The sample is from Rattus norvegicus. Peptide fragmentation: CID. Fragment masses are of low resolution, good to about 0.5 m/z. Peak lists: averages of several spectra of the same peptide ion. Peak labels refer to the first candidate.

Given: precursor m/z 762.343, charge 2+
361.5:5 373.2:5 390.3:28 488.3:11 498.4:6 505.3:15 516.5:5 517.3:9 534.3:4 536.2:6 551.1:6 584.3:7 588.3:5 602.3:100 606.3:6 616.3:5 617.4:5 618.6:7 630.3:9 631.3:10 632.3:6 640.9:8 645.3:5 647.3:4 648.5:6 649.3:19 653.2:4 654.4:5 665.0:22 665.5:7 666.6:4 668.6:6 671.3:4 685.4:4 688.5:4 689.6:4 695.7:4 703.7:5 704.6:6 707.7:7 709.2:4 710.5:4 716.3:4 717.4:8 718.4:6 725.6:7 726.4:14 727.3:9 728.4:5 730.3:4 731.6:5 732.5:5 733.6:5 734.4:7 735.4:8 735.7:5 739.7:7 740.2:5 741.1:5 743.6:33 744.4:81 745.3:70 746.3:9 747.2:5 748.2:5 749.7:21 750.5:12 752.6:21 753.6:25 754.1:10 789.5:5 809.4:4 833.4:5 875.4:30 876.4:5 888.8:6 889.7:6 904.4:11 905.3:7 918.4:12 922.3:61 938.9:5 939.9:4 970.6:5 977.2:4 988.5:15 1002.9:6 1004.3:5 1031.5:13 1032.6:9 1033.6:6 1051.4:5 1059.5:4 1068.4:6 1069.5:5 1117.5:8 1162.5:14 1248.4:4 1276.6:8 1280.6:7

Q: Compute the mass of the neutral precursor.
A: 1522.671 Da, obtained as 2 × (m/z − 1.00728).

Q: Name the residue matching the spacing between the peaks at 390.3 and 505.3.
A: The separation is 115.0, consistent with aspartate (D) at residue mass 115.0.

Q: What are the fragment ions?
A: y3 +NTR at 390.3 | y4 +D at 505.3 | y5 +P at 602.3 | y7 +LC[+57.0215] at 875.4 | y8 +L at 988.5 | y10 +YE at 1280.6 | y10^2+ at 640.9 | b4 at 536.2 | b5 +L at 649.3 | b7 +LC[+57.0215] at 922.3 | y4-NH3 at 488.3 | y5-H2O at 584.3 | b5-H2O at 631.3 | b6-H2O at 744.4 | b7-H2O at 904.4 | a6 at 734.4 | p-H2O^2+ at 753.6 | y7 M+1 at 876.4

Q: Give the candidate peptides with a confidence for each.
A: DQYELLC[+57.0215]PDNTR
Confidence: very strong